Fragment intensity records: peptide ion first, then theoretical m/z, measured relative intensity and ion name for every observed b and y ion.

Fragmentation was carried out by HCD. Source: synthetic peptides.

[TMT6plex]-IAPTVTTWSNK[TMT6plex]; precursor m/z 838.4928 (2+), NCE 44
343.254 / 100 = b1
376.276 / 23 = y1
414.291 / 55 = b2
490.319 / 15 = y2
511.344 / 3 = b3
577.351 / 22 = y3
612.392 / 12 = b4
711.460 / 5 = b5
763.430 / 10 = y4
812.508 / 4 = b6
864.478 / 6 = y5
913.556 / 2 = b7
965.525 / 6 = y6
1064.594 / 1 = y7
1262.694 / 2 = y9

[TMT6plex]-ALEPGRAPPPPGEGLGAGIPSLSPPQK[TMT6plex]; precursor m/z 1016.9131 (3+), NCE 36
301.207 / 11 = b1
349.724 / 24 = y4++
376.276 / 12 = y1
393.240 / 1 = y5++
414.291 / 6 = b2
427.258 / 3 = b6++
462.777 / 2 = b7++
504.334 / 5 = y2
511.303 / 3 = b8++
541.824 / 7 = y8++
543.334 / 23 = b3
559.830 / 9 = b9++
601.387 / 22 = y3
608.356 / 9 = b10++
656.882 / 2 = b11++
685.393 / 2 = b12++
698.440 / 100 = y4
749.914 / 10 = b13++
778.425 / 14 = b14++
785.472 / 28 = y5
834.967 / 15 = b15++
853.509 / 7 = b6
863.478 / 22 = b16++
898.556 / 6 = y6
898.996 / 26 = b17++
924.546 / 10 = b7
927.507 / 100 = b18++
966.044 / 2 = y18++
984.049 / 41 = b19++
985.588 / 7 = y7
1014.570 / 2 = y19++
1021.599 / 4 = b8
1063.096 / 3 = y20++
1076.092 / 4 = b21++
1082.641 / 68 = y8
1118.652 / 4 = b9
1132.634 / 2 = b22++
1176.150 / 5 = b23++
1195.725 / 1 = y9
1215.705 / 1 = b10
1252.746 / 4 = y10
1253.703 / 8 = y24++
1318.224 / 1 = y25++
1369.779 / 1 = b12
1374.766 / 2 = y26++
1380.805 / 2 = y12
1498.822 / 3 = b13
1555.843 / 2 = b14
1668.927 / 1 = b15
1725.948 / 1 = b16
1796.986 / 1 = b17
1854.007 / 2 = b18
1967.091 / 3 = b19

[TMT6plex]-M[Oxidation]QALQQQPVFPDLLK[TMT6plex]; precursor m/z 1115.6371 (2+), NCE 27
376.276 / 71 = y1
377.206 / 14 = b1
489.360 / 21 = y2
505.264 / 14 = b2
576.301 / 21 = b3
602.444 / 79 = y3
689.385 / 36 = b4
814.524 / 100 = y5
817.444 / 29 = b5
945.503 / 29 = b6
961.592 / 36 = y6
1073.561 / 79 = b7
1157.713 / 93 = y8
1269.682 / 14 = b9
1285.772 / 14 = y9
1413.830 / 7 = y10
1416.751 / 21 = b10

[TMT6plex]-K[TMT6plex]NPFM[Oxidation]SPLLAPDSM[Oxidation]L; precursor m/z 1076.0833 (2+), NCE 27
279.137 / 4 = y2
366.169 / 5 = y3
578.249 / 100 = y5
587.428 / 7 = b1
649.286 / 35 = y6
695.402 / 18 = b8++
701.471 / 11 = b2
751.944 / 43 = b9++
762.370 / 4 = y7
787.462 / 77 = b10++
893.502 / 19 = b12++
937.018 / 7 = b13++
945.592 / 4 = b4
972.507 / 5 = y9
1010.536 / 8 = b14++
1059.539 / 3 = y10
1092.628 / 5 = b5
1179.660 / 7 = b6
1389.797 / 5 = b8
1502.880 / 14 = b9
1573.918 / 23 = b10

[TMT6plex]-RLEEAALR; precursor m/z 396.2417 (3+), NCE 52
175.119 / 100 = y1
193.639 / 30 = b1++
250.181 / 3 = b2++
288.203 / 12 = y2
314.703 / 30 = b3++
359.240 / 12 = y3
379.224 / 18 = b4++
386.271 / 5 = b1
414.742 / 2 = b5++
430.277 / 11 = y4
499.355 / 1 = b2
559.320 / 3 = y5
628.398 / 3 = b3
688.362 / 2 = y6
757.441 / 4 = b4
801.446 / 1 = y7

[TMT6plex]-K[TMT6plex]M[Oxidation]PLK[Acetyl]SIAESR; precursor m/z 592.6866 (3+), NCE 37
175.119 / 23 = y1
262.151 / 100 = y2
294.218 / 17 = b1++
367.735 / 13 = b2++
391.194 / 2 = y3
416.262 / 1 = b3++
462.231 / 8 = y4
472.804 / 7 = b4++
521.798 / 4 = y9++
557.857 / 10 = b5++
575.315 / 7 = y5
601.373 / 14 = b6++
657.915 / 5 = b7++
662.347 / 18 = y6
693.433 / 7 = b8++
757.954 / 8 = b9++
832.452 / 12 = y7
945.536 / 2 = y8
1042.589 / 13 = y9

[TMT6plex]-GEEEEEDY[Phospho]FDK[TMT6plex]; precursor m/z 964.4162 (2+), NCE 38
287.192 / 13 = b1
376.276 / 100 = y1
416.234 / 27 = b2
491.303 / 17 = y2
545.277 / 25 = b3
638.371 / 11 = y3
674.319 / 26 = b4
803.362 / 20 = b5
881.401 / 16 = y4
932.405 / 14 = b6
996.428 / 7 = y5
1047.432 / 40 = b7
1125.470 / 2 = y6
1290.461 / 6 = b8
1383.555 / 2 = y8
1437.530 / 3 = b9
1552.557 / 12 = b10

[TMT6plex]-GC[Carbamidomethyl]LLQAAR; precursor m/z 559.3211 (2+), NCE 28
175.119 / 100 = y1
246.156 / 4 = y2
287.192 / 11 = b1
317.193 / 9 = y3
445.252 / 5 = y4
447.222 / 10 = b2
560.306 / 26 = b3
671.420 / 2 = y6
673.390 / 13 = b4
801.449 / 13 = b5
831.451 / 3 = y7
872.486 / 12 = b6
943.523 / 14 = b7

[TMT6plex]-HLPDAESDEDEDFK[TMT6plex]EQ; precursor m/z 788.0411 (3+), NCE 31
147.076 / 13 = y1
276.119 / 5 = y2
289.187 / 2 = b3++
346.700 / 41 = b4++
367.229 / 42 = b1
382.219 / 34 = b5++
390.726 / 2 = y4++
446.740 / 45 = b6++
480.313 / 100 = b2
490.256 / 15 = b7++
547.769 / 52 = b8++
577.366 / 2 = b3
612.291 / 17 = b9++
633.377 / 49 = y3
669.804 / 34 = b10++
692.393 / 30 = b4
734.326 / 7 = b11++
763.430 / 23 = b5
780.445 / 39 = y4
791.839 / 20 = b12++
892.473 / 29 = b6
895.472 / 38 = y5
941.905 / 1 = y14++
979.505 / 6 = b7
1024.515 / 16 = y6
1044.002 / 11 = b14++
1094.532 / 14 = b8
1108.523 / 6 = b15++
1139.542 / 19 = y7
1223.574 / 5 = b9
1268.584 / 5 = y8
1338.601 / 6 = b10
1383.611 / 4 = y9
1467.644 / 1 = b11
1470.643 / 4 = y10
1582.671 / 2 = b12

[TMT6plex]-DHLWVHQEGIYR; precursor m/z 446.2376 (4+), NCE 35
175.119 / 57 = y1
241.632 / 14 = b2++
298.174 / 4 = b3++
338.182 / 19 = y2
339.854 / 3 = b6+++
345.197 / 100 = b1
382.540 / 4 = b7+++
391.213 / 19 = b4++
440.748 / 9 = b5++
451.266 / 7 = y3
451.728 / 26 = y7++
482.256 / 60 = b2
508.288 / 37 = y4
594.301 / 4 = y9++
595.340 / 22 = b3
637.330 / 23 = y5
765.389 / 17 = y6
781.419 / 11 = b4
880.488 / 14 = b5
902.448 / 8 = y7

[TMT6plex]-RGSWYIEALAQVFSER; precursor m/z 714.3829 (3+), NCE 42
175.119 / 45 = y1
265.666 / 8 = b3++
304.162 / 8 = y2
358.706 / 18 = b4++
386.271 / 6 = b1
391.194 / 10 = y3
440.237 / 53 = b5++
496.779 / 33 = b6++
530.325 / 6 = b3
538.262 / 25 = y4
561.301 / 100 = b7++
596.819 / 46 = b8++
637.330 / 28 = y5
653.361 / 12 = b9++
688.880 / 10 = b10++
716.404 / 17 = b4
752.909 / 5 = b11++
765.389 / 26 = y6
836.426 / 43 = y7
879.467 / 27 = b5
949.510 / 15 = y8
992.552 / 7 = b6
1020.547 / 19 = y9
1121.594 / 13 = b7
1149.590 / 15 = y10
1192.631 / 6 = b8
1262.674 / 4 = y11

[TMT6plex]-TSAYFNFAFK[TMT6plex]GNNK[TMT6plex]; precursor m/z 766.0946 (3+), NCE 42
331.218 / 55 = b1
376.276 / 61 = y1
418.250 / 71 = b2
489.287 / 100 = b3
490.319 / 29 = y2
509.824 / 7 = y5++
583.358 / 13 = y6++
604.362 / 16 = y3
618.877 / 8 = y7++
652.350 / 92 = b4
661.383 / 65 = y4
692.411 / 7 = y8++
799.419 / 46 = b5
913.462 / 51 = b6
1018.641 / 12 = y5
1060.530 / 19 = b7
1131.567 / 14 = b8
1165.709 / 6 = y6

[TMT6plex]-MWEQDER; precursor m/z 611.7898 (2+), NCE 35
175.119 / 26 = y1
304.162 / 100 = y2
361.211 / 16 = b1
419.188 / 1 = y3
547.290 / 8 = b2
676.333 / 13 = b3
804.391 / 5 = b4
862.369 / 6 = y6
919.418 / 38 = b5
1048.461 / 4 = b6